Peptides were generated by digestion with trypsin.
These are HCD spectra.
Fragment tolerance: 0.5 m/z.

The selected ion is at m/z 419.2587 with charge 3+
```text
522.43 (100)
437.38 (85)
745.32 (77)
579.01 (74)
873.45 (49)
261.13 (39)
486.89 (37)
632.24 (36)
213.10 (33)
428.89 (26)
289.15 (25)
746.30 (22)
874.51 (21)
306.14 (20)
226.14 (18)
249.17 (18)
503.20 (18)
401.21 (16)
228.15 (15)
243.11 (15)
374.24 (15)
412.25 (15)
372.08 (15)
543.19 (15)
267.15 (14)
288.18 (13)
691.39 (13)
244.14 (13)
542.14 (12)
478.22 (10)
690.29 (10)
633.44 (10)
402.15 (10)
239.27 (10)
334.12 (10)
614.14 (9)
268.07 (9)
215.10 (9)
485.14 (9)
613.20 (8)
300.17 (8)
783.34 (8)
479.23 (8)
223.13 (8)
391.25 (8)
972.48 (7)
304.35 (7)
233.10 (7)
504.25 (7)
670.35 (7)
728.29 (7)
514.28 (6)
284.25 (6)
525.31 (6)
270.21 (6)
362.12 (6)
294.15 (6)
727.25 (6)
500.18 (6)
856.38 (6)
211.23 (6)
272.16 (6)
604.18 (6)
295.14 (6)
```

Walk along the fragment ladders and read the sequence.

Neutral mass 1254.754 Da (precursor m/z 419.2587, 3+).

y series from the C-terminal end, starting value H2O + H+ (19.018):
y2 261.13: +242.11 = maybe E + L/I, or K/Q + N; order not shown
y3 374.24: +113.11 = L/I
y4 503.20: +128.96 = E
y5 632.24: +129.04 = E
y6 745.32: +113.08 = L/I
y7 873.45: +128.13 = K/Q
y8 972.48: +99.03 = V
Intact peptide (MH+) less the final y ion: 283.28 = maybe P + W; order not shown

Reading the b ions from the N-terminus, with a proton (1.007) as the start:
b2 213.10: +212.09 = maybe D + P, or L/I + V; order not shown
b3 284.25: +71.15 = A

Partial sequence: <212.09>AV(K/Q)LEEL<242.11>. Leu and Ile weigh the same, so both are written L.

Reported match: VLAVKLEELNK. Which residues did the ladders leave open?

VL accounts for the 212.09 gap (calc. 212.152).
NK accounts for the 242.11 gap (calc. 242.138).
Peptide mass: 1254.755 Da (calculated).

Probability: 99%
Assignments:
ion	m/z
b2	213.10
y2-H2O	243.11
y2	261.13
b3	284.25
y3	374.24
y7++	437.38
y8++	486.89
y4	503.20
y4 M+1	504.25
y9++	522.43
y10++	579.01
y5	632.24
y5 M+1	633.44
y6-NH3	728.29
y6	745.32
y6 M+1	746.30
y7-NH3	856.38
y7	873.45
y7 M+1	874.51
y8	972.48